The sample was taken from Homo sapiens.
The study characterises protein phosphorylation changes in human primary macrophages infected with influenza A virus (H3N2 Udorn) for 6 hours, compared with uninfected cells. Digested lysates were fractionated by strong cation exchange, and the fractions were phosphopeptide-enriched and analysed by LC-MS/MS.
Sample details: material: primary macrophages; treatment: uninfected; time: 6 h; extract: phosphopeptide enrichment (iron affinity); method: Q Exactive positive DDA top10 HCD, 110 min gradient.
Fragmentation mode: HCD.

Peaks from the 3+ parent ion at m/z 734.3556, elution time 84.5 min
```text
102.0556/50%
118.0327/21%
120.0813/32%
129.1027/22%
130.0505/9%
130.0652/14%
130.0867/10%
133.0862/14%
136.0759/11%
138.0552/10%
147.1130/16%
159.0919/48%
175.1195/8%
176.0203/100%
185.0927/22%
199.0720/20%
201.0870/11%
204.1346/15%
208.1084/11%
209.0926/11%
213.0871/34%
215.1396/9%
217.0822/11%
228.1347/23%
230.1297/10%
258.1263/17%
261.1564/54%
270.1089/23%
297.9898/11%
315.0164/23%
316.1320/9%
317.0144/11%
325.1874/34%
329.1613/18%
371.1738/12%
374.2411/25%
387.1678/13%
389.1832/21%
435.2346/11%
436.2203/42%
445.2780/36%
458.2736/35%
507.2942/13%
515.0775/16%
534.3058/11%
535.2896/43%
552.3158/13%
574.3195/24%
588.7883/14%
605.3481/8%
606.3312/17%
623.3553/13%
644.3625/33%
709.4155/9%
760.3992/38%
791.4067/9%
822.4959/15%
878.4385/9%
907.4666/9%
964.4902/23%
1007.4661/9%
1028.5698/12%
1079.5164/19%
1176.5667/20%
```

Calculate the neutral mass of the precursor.
A neutral mass of 2200.045 Da follows from (m/z − 1.00728) × 3.

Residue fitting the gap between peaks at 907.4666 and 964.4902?
The observed gap, 57.0236, agrees with the residue mass of glycine (G), 57.0215.

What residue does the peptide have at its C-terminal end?
K (lysine).

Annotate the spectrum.
147.1130 (y1) | 204.1346 (y2) | 261.1564 (y3) | 374.2411 (y4) | 445.2780 (y5) | 574.3195 (y6) | 760.3992 (y7) | 907.4666 (y8) | 964.4902 (y9) | 1079.5164 (y10) | 1176.5667 (y11) | 588.7883 (y11 2+) | 325.1874 (b3) | 552.3158 (b5) | 623.3553 (b6) | 129.1027 (y1-H2O) | 130.0867 (y1-NH3) | 208.1084 (b2-H2O) | 209.0926 (b2-NH3) | 435.2346 (b4-H2O) | 436.2203 (b4-NH3) | 534.3058 (b5-H2O) | 535.2896 (b5-NH3) | 606.3312 (b6-NH3) | 791.4067 (b8-H2O) | 878.4385 (b9-H2O) | 185.0927 (internal-PD-CO) | 199.0720 (internal-SE-H2O) | 201.0870 (internal-AE) | 213.0871 (internal-PD) | 217.0822 (internal-SE) | 228.1347 (internal-VQ) | 270.1089 (internal-PDG) | 316.1320 (internal-WE) | 387.1678 (internal-WEA) | 102.0556 (immonium E) | 120.0813 (immonium F) | 159.0919 (immonium W)

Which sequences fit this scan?
QPVQVAEGSEPDGFWEALGGK
Probability: 99%
Lower-ranked matches: none found

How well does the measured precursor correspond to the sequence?
A theoretical m/z of 734.3552 puts the error at +0.6 ppm.

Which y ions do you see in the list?
y1, y2, y3, y4, y5, y6, y7, y8, y9, y10 and y11.

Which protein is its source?
Gelsolin (GSN, P06396), residues 628 to 648.

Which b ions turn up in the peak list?
b3, b5 and b6.